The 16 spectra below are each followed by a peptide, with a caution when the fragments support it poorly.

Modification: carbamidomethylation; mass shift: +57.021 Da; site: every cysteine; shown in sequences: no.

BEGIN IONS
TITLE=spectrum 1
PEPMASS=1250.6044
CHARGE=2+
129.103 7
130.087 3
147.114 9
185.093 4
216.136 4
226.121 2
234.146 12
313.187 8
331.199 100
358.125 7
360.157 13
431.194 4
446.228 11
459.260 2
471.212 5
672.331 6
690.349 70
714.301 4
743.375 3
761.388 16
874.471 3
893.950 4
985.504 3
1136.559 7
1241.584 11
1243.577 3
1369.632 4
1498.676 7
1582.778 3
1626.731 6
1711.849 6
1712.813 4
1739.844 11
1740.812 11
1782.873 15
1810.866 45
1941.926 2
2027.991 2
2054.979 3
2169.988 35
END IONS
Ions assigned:
* 147.114 = y1+
* 234.146 = y2+
* 331.199 = y3+
* 446.228 = y4+
* 690.349 = y6+
* 761.388 = y7+
* 874.471 = y8+
* 893.950 = y15++
* 1136.559 = y19++
* 358.125 = b3+
* 471.212 = b4+
* 714.301 = b6+
* 1241.584 = b10+
* 1369.632 = b11+
* 1498.676 = b12+
* 1626.731 = b13+
* 1810.866 = b15+
* 2054.979 = b17+
* 2169.988 = b18+
* 129.103 = y1-H2O+
* 130.087 = y1-NH3+
* 216.136 = y2-H2O+
* 313.187 = y3-H2O+
* 672.331 = y6-H2O+
* 743.375 = y7-H2O+
* 985.504 = y9-NH3+
* 185.093 = PS internal
* 360.157 = PFD internal
* 431.194 = APFD internal
Possible peptides:
  [+42.0106]-ADEINEIREEQEQLAPFDPSK (secure)
Chemical formula: C107H166N28O41 | Precursor mass error: +7.1 ppm | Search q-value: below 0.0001 | Neutral mass: 2499.194 Da

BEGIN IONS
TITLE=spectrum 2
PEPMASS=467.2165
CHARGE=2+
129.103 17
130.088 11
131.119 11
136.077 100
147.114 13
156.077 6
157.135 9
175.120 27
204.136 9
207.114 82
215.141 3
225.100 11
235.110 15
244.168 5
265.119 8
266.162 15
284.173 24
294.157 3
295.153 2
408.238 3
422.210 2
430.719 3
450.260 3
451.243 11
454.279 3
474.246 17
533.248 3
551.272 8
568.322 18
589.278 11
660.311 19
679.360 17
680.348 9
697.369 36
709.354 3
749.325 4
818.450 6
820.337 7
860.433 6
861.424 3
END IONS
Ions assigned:
* 175.120 = y1+
* 474.246 = y5+
* 589.278 = y6+
* 660.311 = y7+
* 820.337 = y8+
Possible peptides:
  LCADGGANR (probable)
Chemical formula: C35H60N14O14S | Precursor mass error: +5.4 ppm | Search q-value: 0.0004 | Neutral mass: 932.418 Da

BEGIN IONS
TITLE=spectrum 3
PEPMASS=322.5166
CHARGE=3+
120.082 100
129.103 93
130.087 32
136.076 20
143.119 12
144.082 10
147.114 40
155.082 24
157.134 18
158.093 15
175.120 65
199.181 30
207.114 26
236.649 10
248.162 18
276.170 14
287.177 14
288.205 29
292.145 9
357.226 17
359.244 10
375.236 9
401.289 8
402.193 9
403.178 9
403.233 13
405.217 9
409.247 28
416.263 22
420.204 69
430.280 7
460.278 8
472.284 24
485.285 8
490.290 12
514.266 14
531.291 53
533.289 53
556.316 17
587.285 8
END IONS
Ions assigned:
* 147.114 = y1+
* 248.162 = y2+
* 490.290 = y4+
* 129.103 = y1-H2O+
* 130.087 = y1-NH3+
* 472.284 = y4-H2O+
* 587.285 = b5-H2O+
* 120.082 = Imm-F
Possible peptides:
  EAFKELTK (probable)
Chemical formula: C44H72N10O14 | Precursor mass error: +5.2 ppm | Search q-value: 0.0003 | Neutral mass: 964.528 Da

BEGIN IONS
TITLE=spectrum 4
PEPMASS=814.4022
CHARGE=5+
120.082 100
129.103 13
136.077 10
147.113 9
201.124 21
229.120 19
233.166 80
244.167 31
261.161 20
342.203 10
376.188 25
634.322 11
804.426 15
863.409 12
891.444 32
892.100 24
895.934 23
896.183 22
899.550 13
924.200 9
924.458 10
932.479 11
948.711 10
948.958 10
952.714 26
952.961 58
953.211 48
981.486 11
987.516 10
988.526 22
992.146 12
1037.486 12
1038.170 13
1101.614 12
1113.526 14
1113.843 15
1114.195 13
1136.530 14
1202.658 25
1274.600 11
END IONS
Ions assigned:
* 147.113 = y1+
* 244.167 = y2+
* 1274.600 = y11+
* 1037.486 = y17++
* 891.444 = y22+++
* 1113.526 = y28+++
* 261.161 = b2+
* 376.188 = b3+
* 129.103 = y1-H2O+
* 233.166 = a2+
* 201.124 = TV internal
* 229.120 = LD internal
* 342.203 = LDI internal
* 120.082 = Imm-F
* 136.077 = Imm-Y
Possible peptides:
  FLDILQDLHGEDLRETVQELYEHSAEYEGKHEPK (uncertain)
Neutral mass: 4066.975 Da

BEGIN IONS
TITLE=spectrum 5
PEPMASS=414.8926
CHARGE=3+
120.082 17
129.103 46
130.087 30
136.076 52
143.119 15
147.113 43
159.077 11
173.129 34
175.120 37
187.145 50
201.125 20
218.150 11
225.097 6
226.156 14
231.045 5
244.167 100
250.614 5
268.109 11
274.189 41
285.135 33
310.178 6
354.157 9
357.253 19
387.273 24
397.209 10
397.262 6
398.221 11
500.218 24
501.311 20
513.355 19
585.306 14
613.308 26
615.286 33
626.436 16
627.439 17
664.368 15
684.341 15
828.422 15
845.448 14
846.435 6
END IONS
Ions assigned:
* 175.120 = y1+
* 274.189 = y2+
* 387.273 = y3+
* 501.311 = y4+
* 845.448 = y7+
* 398.221 = b3+
* 613.308 = b5+
* 828.422 = y7-NH3+
* 120.082 = Imm-F
Possible peptides:
  LFHSQENIVR (secure)
Chemical formula: C55H87N17O16 | Precursor mass error: +3.5 ppm | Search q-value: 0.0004 | Neutral mass: 1241.656 Da

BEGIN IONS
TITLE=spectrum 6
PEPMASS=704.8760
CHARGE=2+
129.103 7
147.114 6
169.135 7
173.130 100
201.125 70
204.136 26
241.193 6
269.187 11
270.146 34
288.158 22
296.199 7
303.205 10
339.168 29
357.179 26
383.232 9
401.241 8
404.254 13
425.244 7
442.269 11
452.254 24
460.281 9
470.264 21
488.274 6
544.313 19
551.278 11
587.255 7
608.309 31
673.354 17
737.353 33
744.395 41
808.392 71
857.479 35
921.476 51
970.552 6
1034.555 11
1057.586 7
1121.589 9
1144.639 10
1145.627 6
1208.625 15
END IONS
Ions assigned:
* 147.114 = y1+
* 204.136 = y2+
* 303.205 = y3+
* 404.254 = y4+
* 608.309 = y6+
* 737.353 = y7+
* 808.392 = y8+
* 921.476 = y9+
* 1034.555 = y10+
* 1121.589 = y11+
* 1208.625 = y12+
* 201.125 = b2+
* 288.158 = b3+
* 488.274 = b5+
* 129.103 = y1-H2O+
* 544.313 = y6-CH4SO+
* 673.354 = y7-CH4SO+
* 744.395 = y8-CH4SO+
* 857.479 = y9-CH4SO+
* 270.146 = b3-H2O+
* 357.179 = b4-H2O+
* 470.264 = b5-H2O+
* 173.130 = a2+
* 460.281 = a5+
* 401.241 = LSSL internal
Possible peptides:
  SLSSLLAEGM[+15.9949]TVGK (secure)
Chemical formula: C59H105N15O22S | Precursor mass error: +6.7 ppm | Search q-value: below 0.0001 | Neutral mass: 1407.737 Da

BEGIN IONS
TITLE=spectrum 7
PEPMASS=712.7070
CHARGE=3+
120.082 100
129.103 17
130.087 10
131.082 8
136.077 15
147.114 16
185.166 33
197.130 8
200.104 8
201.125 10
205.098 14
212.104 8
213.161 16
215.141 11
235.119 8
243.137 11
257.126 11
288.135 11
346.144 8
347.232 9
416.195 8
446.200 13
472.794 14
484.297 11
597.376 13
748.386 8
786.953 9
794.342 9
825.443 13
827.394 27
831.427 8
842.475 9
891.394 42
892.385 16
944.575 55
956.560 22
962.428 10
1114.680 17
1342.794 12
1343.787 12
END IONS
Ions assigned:
* 147.114 = y1+
* 794.342 = y7+
* 891.394 = y8+
* 446.200 = y8++
* 962.428 = y9+
* 213.161 = b2+
* 748.386 = b7+
* 129.103 = y1-H2O+
* 130.087 = y1-NH3+
* 201.125 = y2-NH3+
* 827.394 = y8-CH4SO+
* 185.166 = a2+
* 136.077 = Imm-Y
Possible peptides:
  LVSEGYVLTVLAPNDEAM[+15.9949]AK (probable)
Chemical formula: C94H154N22O32S | Precursor mass error: +8.0 ppm | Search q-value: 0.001 | Neutral mass: 2135.099 Da

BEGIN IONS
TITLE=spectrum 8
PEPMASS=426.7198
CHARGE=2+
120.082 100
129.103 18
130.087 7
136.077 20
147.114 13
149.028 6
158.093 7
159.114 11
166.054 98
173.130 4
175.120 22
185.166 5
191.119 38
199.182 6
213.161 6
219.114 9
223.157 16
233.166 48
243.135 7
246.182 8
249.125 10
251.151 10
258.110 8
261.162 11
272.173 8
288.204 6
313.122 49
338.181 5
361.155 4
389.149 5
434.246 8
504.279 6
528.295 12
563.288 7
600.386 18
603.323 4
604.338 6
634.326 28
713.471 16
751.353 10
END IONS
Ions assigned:
* 147.114 = y1+
* 246.182 = y2+
* 434.246 = y4+
* 563.288 = y5+
* 634.326 = y6+
* 219.114 = b2+
* 129.103 = y1-H2O+
* 130.087 = y1-NH3+
* 191.119 = a2+
* 258.110 = AEG internal
* 389.149 = AEGM internal
* 120.082 = Imm-F
Possible peptides:
  AFAEGMVK (secure)
Chemical formula: C38H61N9O11S | Precursor mass error: +4.6 ppm | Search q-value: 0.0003 | Neutral mass: 851.425 Da

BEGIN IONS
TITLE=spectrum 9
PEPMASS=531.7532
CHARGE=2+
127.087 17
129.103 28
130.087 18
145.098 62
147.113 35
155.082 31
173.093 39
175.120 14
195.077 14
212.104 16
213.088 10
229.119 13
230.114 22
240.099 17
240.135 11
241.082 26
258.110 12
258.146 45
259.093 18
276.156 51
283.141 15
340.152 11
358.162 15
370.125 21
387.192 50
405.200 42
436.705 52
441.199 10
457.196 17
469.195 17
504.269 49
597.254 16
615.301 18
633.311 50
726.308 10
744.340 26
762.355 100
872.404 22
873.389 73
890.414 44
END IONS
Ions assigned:
* 147.113 = y1+
* 276.156 = y2+
* 405.200 = y3+
* 504.269 = y4+
* 633.311 = y5+
* 762.355 = y6+
* 890.414 = y7+
* 173.093 = b2+
* 129.103 = y1-H2O+
* 130.087 = y1-NH3+
* 258.146 = y2-H2O+
* 387.192 = y3-H2O+
* 615.301 = y5-H2O+
* 744.340 = y6-H2O+
* 872.404 = y7-H2O+
* 873.389 = y7-NH3+
* 436.705 = y7-H2O++
* 155.082 = b2-H2O+
* 283.141 = b3-H2O+
* 145.098 = a2+
* 212.104 = TQ-H2O internal
* 229.119 = EV internal
* 230.114 = TQ internal
* 240.099 = QE-H2O internal
* 241.082 = EE-H2O internal
* 258.110 = QE internal
* 259.093 = EE internal
* 340.152 = EEV-H2O internal
* 358.162 = EEV internal
Possible peptides:
  ATQEEVEEK (secure)
Chemical formula: C43H71N11O20 | Precursor mass error: +3.9 ppm | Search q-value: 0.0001 | Neutral mass: 1061.492 Da

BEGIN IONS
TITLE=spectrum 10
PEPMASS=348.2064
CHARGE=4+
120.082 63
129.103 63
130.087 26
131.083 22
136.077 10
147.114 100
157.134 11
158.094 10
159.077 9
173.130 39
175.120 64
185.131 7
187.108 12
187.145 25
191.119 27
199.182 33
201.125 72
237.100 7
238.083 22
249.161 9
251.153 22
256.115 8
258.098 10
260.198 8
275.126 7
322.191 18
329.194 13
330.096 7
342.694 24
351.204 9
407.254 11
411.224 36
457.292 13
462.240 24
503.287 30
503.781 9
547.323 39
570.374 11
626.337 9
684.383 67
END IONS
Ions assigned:
* 175.120 = y1+
* 547.323 = y5+
* 684.383 = y6+
* 342.694 = y6++
* 411.224 = y7++
* 503.287 = y9++
* 159.077 = b2+
* 158.094 = y1-NH3+
* 131.083 = a2+
* 322.191 = ALH internal
Possible peptides:
  GTLLALHHSATLR (secure)
Chemical formula: C61H104N20O17 | Precursor mass error: +5.5 ppm | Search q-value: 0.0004 | Neutral mass: 1388.796 Da

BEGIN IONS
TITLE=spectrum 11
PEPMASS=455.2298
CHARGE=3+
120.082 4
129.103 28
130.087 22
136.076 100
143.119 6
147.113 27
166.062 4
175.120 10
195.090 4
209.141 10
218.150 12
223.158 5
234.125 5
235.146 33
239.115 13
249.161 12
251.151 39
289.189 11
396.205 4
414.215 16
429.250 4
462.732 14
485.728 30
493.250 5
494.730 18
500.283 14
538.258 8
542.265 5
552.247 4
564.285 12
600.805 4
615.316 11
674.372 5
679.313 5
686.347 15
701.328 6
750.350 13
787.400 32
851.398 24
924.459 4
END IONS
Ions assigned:
* 147.113 = y1+
* 218.150 = y2+
* 289.189 = y3+
* 493.250 = y5+
* 564.285 = y6+
* 679.313 = y7+
* 750.350 = y8+
* 851.398 = y9+
* 494.730 = y10++
* 538.258 = b10++
* 129.103 = y1-H2O+
* 130.087 = y1-NH3+
* 429.250 = y5-CH4SO+
* 500.283 = y6-CH4SO+
* 615.316 = y7-CH4SO+
* 686.347 = y8-CH4SO+
* 787.400 = y9-CH4SO+
* 924.459 = y10-CH4SO+
* 462.732 = y10-CH4SO++
* 485.728 = y10-H2O++
* 542.265 = y11-H2O++
* 235.146 = a2+
* 223.158 = LH-CO internal
* 239.115 = HT internal
* 251.151 = LH internal
* 414.215 = YLH internal
* 136.076 = Imm-Y
Possible peptides:
  VYLHTADAGM[+15.9949]AAK (secure)
Chemical formula: C59H94N16O19S | Precursor mass error: +5.4 ppm | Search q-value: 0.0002 | Neutral mass: 1362.668 Da

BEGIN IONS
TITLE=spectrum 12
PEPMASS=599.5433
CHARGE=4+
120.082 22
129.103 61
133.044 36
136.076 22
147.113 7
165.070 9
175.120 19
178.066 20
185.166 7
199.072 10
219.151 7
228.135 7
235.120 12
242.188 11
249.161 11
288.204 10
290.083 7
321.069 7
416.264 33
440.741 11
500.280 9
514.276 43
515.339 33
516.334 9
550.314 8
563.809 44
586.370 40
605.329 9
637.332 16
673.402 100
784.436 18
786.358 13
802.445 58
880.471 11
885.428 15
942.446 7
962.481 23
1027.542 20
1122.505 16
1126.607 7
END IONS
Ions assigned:
* 175.120 = y1+
* 288.204 = y2+
* 416.264 = y3+
* 586.370 = y5+
* 673.402 = y6+
* 802.445 = y7+
* 962.481 = y8+
* 1122.505 = y9+
* 242.188 = b2+
* 880.471 = b8+
* 440.741 = b8++
* 1027.542 = b9+
* 514.276 = b9++
* 1126.607 = b10+
* 563.809 = b10++
* 637.332 = b11++
* 784.436 = y7-H2O+
* 228.135 = VQ internal
* 235.120 = PH internal
* 290.083 = CE internal
* 321.069 = CC internal
* 120.082 = Imm-F
* 133.044 = Imm-C(cam)
Possible peptides:
  LKPHAM[+15.9949]SVFVM[+15.9949]CCESAVQLR (secure)
Chemical formula: C101H167N29O30S4 | Precursor mass error: +5.2 ppm | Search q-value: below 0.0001 | Neutral mass: 2394.144 Da

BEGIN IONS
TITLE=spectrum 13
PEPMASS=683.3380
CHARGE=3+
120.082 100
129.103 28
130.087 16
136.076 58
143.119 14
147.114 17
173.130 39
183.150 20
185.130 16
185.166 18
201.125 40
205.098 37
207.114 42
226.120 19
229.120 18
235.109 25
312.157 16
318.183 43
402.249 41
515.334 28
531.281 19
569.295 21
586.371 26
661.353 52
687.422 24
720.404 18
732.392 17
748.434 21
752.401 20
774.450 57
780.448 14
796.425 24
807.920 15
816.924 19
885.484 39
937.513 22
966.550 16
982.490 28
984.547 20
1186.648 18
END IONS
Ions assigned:
* 402.249 = y4+
* 515.334 = y5+
* 586.371 = y6+
* 687.422 = y7+
* 774.450 = y8+
* 937.513 = y9+
* 201.125 = b2+
* 173.130 = a2+
* 120.082 = Imm-F
* 136.076 = Imm-Y
Possible peptides:
  SLASFPQGCYYSTALGGLR (probable)
Chemical formula: C91H138N24O28S | Precursor mass error: +4.3 ppm | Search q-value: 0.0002 | Neutral mass: 2046.992 Da

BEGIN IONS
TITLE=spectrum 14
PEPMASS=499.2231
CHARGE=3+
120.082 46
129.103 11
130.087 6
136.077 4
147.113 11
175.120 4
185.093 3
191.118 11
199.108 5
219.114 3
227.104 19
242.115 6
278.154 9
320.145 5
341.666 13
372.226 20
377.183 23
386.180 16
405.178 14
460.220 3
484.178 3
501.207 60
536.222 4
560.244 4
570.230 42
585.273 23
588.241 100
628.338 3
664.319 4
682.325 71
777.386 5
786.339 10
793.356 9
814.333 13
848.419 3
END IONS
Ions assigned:
* 147.113 = y1+
* 278.154 = y2+
* 585.273 = y5+
* 682.325 = y6+
* 341.666 = y6++
* 136.077 = b2++
* 386.180 = b3+
* 501.207 = b4+
* 588.241 = b5+
* 814.333 = b7+
* 129.103 = y1-H2O+
* 130.087 = y1-NH3+
* 664.319 = y6-H2O+
* 793.356 = y7-H2O+
* 484.178 = b4-NH3+
* 570.230 = b5-H2O+
* 560.244 = a5+
* 786.339 = a7+
* 185.093 = SP internal
* 199.108 = PE-CO internal
* 227.104 = PE internal
* 242.115 = PSG internal
* 405.178 = PSGY internal
* 536.222 = PSGYM internal
Possible peptides:
  RNDDSPEPSGYMK (secure)
Chemical formula: C61H94N18O24S | Precursor mass error: +4.4 ppm | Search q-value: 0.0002 | Neutral mass: 1494.647 Da

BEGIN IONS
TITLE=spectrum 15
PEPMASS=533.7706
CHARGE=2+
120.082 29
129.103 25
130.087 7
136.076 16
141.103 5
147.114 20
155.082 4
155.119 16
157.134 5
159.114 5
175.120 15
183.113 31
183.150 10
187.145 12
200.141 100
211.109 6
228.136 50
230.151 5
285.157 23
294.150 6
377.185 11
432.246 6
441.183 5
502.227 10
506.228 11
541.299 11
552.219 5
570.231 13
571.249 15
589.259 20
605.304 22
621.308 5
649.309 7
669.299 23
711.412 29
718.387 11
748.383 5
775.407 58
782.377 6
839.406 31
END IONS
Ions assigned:
* 147.114 = y1+
* 294.150 = y2+
* 441.183 = y3+
* 570.231 = y4+
* 669.299 = y5+
* 782.377 = y6+
* 839.406 = y7+
* 228.136 = b2+
* 285.157 = b3+
* 129.103 = y1-H2O+
* 130.087 = y1-NH3+
* 230.151 = y2-CH4SO+
* 377.185 = y3-CH4SO+
* 506.228 = y4-CH4SO+
* 552.219 = y4-H2O+
* 605.304 = y5-CH4SO+
* 718.387 = y6-CH4SO+
* 775.407 = y7-CH4SO+
* 211.109 = b2-NH3+
* 200.141 = a2+
Possible peptides:
  NLGLVEM[+15.9949]M[+15.9949]K (secure)
Chemical formula: C44H79N11O15S2 | Precursor mass error: +6.4 ppm | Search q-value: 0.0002 | Neutral mass: 1065.527 Da

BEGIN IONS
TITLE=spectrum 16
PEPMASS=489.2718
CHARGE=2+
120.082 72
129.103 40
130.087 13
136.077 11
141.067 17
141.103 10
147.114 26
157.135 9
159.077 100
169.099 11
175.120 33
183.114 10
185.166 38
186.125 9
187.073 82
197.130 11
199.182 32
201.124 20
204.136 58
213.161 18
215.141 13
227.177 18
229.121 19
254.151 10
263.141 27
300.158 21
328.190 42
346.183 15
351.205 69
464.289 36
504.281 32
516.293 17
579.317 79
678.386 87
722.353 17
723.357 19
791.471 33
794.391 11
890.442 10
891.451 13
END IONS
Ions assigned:
* 147.114 = y1+
* 204.136 = y2+
* 351.205 = y3+
* 464.289 = y4+
* 579.317 = y5+
* 678.386 = y6+
* 791.471 = y7+
* 187.073 = b2+
* 300.158 = b3+
* 129.103 = y1-H2O+
* 130.087 = y1-NH3+
* 186.125 = y2-H2O+
* 159.077 = a2+
* 185.166 = LV-CO internal
* 201.124 = DL-CO internal
* 213.161 = LV internal
* 229.121 = DL internal
* 328.190 = LVD internal
* 120.082 = Imm-F
Possible peptides:
  DALVDLFGK (secure)
Chemical formula: C45H72N10O14 | Precursor mass error: +6.2 ppm | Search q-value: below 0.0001 | Neutral mass: 976.529 Da

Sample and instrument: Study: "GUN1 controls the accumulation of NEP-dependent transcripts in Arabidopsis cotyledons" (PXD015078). The specimen is from Arabidopsis thaliana. Soluble protein extracts from 6-day-old seedlings grown on plates with or without the plastid translation inhibitor lincomycin were analysed by DDA proteomics to find chloroplast transit peptide fragments. Wild type and gun1 mutants were compared; the runs here are wild type (Col-0) only. Proteins were cut into peptides with trypsin. The experiment used Q Exactive as its mass spectrometer.